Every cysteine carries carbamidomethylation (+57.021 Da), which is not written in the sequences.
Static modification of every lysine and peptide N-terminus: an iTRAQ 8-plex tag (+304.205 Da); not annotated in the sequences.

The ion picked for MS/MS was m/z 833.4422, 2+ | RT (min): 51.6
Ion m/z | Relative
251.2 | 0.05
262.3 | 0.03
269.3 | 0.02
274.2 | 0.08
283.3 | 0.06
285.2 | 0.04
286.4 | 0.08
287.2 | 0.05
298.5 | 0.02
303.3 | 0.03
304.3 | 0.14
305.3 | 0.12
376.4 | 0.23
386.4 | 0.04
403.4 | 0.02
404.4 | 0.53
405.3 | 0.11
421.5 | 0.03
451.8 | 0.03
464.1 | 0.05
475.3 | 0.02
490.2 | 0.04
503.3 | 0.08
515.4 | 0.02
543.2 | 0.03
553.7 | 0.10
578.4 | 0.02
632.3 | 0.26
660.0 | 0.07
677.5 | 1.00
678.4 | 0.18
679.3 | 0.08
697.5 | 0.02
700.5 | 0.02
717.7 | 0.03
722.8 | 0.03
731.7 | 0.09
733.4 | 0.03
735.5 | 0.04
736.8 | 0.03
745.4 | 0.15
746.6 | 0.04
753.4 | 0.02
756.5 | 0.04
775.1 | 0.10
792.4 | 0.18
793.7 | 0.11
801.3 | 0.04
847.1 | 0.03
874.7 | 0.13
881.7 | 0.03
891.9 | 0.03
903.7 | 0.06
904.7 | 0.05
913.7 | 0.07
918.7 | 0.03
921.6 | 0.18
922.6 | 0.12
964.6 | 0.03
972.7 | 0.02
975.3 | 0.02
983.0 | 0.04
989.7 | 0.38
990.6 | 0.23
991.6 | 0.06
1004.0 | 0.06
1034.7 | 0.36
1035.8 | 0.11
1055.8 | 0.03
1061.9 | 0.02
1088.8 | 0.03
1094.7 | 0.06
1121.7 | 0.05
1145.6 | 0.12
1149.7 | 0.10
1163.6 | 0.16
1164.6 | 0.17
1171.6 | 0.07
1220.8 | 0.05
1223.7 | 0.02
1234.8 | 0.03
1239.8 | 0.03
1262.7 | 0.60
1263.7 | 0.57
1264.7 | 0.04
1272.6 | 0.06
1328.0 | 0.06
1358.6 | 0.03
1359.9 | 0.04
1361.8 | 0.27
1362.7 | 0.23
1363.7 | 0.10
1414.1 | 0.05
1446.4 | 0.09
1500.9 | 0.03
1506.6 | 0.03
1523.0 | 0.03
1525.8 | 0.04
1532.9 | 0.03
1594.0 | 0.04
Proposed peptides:
1) VVELEDCITQR	confident
Modified residues: only the fixed ones
Formula: C63[13C]7H120N19[15N]O24S
Calculated monoisotopic mass: 1664.8710 Da
Backbone bonds with an ion: 8 of 10
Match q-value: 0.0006
Measured neutral mass: 1664.870 Da
Annotation:
* 303.3 = y2
* 677.5 = y5
* 792.4 = y6
* 921.6 = y7
* 1034.7 = y8
* 1163.6 = y9
* 1262.7 = y10
* 503.3 = b2
* 745.4 = b4
* 874.7 = b5
* 989.7 = b6
* 1149.7 = b7
* 285.2 = y2-H2O
* 286.4 = y2-NH3
* 386.4 = y3-H2O
* 1145.6 = y9-H2O
* 376.4 = a1
* 475.3 = a2
* 1121.7 = a7
* 1234.8 = a8
* 404.4 = y3 or b1
* 632.3 = b3 or y10(2+)
* 678.4 = y5 isotope
* 922.6 = y7 isotope
* 990.6 = b6 isotope
* 1035.8 = y8 isotope
* 1263.7 = y10 isotope

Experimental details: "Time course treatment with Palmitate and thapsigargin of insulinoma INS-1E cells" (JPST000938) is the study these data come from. The analysed material came from Rattus rattus. Experimental condition: material: INS-1E insulinoma cells; strain: INS-1E. Proteins were cut into peptides with trypsin. MS2 spectra: CID, acquired on LTQ Orbitrap Velos. The fragment scans are low resolution (about ±0.5 m/z).